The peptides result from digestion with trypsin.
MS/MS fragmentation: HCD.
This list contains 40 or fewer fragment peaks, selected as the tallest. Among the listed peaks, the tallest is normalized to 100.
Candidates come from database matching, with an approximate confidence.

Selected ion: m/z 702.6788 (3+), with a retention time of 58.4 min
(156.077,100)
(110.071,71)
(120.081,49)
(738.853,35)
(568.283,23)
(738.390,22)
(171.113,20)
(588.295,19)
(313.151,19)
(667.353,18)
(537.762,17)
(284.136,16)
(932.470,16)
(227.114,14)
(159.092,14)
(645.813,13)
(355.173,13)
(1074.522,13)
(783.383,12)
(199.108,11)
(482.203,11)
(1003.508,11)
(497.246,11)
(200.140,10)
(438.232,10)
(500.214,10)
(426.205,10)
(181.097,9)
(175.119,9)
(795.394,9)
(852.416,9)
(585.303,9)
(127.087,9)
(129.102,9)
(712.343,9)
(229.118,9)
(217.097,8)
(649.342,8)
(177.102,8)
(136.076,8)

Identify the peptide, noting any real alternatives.
FGPTNIWDTAAGHAVAAAAGAH, probability 99%

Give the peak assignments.
110.071 -> H immonium, 120.081 -> F immonium, 156.077 -> y1, 159.092 -> W immonium, 171.113 -> internal-AV, 177.102 -> a2, 181.097 -> internal-PT-H2O, 199.108 -> internal-PT, 227.114 -> y2, 284.136 -> y3, 313.151 -> internal-PTN, 355.173 -> y4, 426.205 -> y5, 438.232 -> y10++, 497.246 -> y6, 500.214 -> b5-NH3, 568.283 -> y7, 588.295 -> y14++, 645.813 -> y15++, 667.353 -> y8, 738.390 -> y9, 738.853 -> y16++, 795.394 -> y17++, 852.416 -> y18++, 932.470 -> y11, 1003.508 -> y12

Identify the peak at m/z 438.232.
The peak at m/z 438.232 is y10++: the last 10 residues (HAVAAAAGAH), charge 2+.

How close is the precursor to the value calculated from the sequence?
Referenced to the computed m/z of 702.6766, the error is +3.2 ppm.

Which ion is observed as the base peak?
Peak at m/z 156.077, assigned y1: the last residue (H), charge 1+.